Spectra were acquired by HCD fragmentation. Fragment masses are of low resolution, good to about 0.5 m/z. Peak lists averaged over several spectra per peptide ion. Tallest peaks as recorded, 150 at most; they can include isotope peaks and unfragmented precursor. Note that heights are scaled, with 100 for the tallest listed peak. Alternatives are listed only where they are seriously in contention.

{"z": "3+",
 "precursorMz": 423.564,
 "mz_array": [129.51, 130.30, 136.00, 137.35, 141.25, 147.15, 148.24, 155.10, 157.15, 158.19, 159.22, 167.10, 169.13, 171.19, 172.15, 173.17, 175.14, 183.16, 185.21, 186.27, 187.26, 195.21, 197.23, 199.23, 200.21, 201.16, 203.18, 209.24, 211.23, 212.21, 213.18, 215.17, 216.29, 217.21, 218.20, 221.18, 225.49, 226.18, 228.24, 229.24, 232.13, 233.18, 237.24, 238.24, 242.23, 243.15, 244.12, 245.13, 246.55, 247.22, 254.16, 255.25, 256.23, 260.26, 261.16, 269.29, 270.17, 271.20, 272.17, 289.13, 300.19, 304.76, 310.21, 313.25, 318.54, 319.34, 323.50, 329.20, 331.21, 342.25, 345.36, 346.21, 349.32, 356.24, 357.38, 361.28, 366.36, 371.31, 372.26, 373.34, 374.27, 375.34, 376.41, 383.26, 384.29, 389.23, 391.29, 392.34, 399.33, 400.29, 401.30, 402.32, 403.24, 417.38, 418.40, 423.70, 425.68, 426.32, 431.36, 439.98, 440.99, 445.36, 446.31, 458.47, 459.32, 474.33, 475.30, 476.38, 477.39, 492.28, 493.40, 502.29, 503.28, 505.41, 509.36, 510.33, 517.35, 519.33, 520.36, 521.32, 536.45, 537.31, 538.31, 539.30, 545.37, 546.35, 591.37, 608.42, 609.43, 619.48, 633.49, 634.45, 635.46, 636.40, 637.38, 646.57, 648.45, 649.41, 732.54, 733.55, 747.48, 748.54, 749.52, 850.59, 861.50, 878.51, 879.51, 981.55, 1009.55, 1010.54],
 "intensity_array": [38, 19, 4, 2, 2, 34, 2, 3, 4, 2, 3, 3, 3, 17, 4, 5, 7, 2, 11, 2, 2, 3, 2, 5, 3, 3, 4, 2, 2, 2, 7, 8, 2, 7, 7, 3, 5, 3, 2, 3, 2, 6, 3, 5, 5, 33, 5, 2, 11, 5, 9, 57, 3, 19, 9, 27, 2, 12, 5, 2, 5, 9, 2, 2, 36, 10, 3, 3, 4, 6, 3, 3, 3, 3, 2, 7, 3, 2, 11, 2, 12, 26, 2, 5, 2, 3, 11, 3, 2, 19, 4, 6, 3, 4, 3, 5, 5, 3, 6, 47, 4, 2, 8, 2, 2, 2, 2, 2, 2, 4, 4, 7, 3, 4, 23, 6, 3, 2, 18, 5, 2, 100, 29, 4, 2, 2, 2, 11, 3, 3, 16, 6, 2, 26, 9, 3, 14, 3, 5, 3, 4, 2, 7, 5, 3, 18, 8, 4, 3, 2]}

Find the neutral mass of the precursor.
Neutral mass = 3 × (m/z − 1.00728) = 1267.670 Da.

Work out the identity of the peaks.
b4 = 537.31 | b7^2 = 439.98 | b5^2 = 318.54 | y1 = 147.15 | a2 = 243.15 | b4 13C = 538.31 | b4^2 = 269.29 | b6^2 = 375.34 | b5 = 636.40 | a4 = 509.36 | y2 = 260.26 | b3 = 400.29 | b7 = 878.51 | y4 = 520.36 | y5 = 633.49 | y3-NH3 = 374.27 | b2 = 271.20 | a3 = 372.26 | y3 = 391.29 | b2-NH3 = 254.16 | b5 13C = 637.38 | b7 13C = 879.51 | b6 = 749.52 | y5 13C = 634.45 | y4 13C = 521.32 | y6 = 732.54 | b3 13C = 401.30 | y3 13C = 392.34 | y6 13C = 733.55 | b8 = 1009.55 | b8 13C = 1010.54

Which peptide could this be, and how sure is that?
NREHVLEMLK [99%]

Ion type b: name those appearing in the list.
b2, b3, b4, b5, b6, b7 and b8.

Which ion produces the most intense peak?
m/z 537.31: b4, the first 4 residues (NREH), charge 1+.